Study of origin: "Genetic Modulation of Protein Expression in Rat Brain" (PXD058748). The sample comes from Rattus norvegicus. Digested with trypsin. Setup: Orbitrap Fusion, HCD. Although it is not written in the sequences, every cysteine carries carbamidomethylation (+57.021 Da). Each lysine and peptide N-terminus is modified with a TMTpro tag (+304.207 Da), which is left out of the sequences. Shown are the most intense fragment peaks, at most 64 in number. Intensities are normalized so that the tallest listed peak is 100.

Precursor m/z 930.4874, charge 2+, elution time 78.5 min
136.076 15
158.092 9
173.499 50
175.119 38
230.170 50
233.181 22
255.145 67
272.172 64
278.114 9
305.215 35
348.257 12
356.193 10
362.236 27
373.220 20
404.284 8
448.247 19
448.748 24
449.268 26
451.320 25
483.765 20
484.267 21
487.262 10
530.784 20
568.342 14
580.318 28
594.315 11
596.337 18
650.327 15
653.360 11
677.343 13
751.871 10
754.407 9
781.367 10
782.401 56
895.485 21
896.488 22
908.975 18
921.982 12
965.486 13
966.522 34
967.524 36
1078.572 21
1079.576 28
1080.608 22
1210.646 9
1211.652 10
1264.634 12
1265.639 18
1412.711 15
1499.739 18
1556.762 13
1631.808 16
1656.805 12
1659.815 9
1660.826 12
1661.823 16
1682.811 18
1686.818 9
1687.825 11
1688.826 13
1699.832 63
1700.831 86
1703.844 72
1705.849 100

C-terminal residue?
Residue: arginine (R).

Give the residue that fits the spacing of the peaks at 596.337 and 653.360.
Difference 57.023, in line with glycine (G) (residue mass 57.021).

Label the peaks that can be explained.
175.119	y1
272.172	y2
373.220	y3
487.262	y4
650.327	y5
781.367	y6
965.486	y8
1078.572	y9
1264.634	y11
362.236	b1
449.268	b2
596.337	b3
653.360	b4
782.401	b5
895.485	b6
966.522	b7
1210.646	b9
158.092	y1-NH3
255.145	y2-NH3
356.193	y3-NH3
530.784	y9-H2O²⁺
568.342	a3
754.407	a5
921.982	precursor-NH3²⁺
136.076	imm. Y
305.215	cleaved tag
896.488	b6 iso1
967.524	b7 iso1
1211.652	b9 iso1
1265.639	y11 iso1

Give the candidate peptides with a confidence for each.
GSFGELALMYNTPR, probability 99%

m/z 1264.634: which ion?
The ion observed at m/z 1264.634 is y11. It represents the last 11 residues (GELALMYNTPR), charge 1+.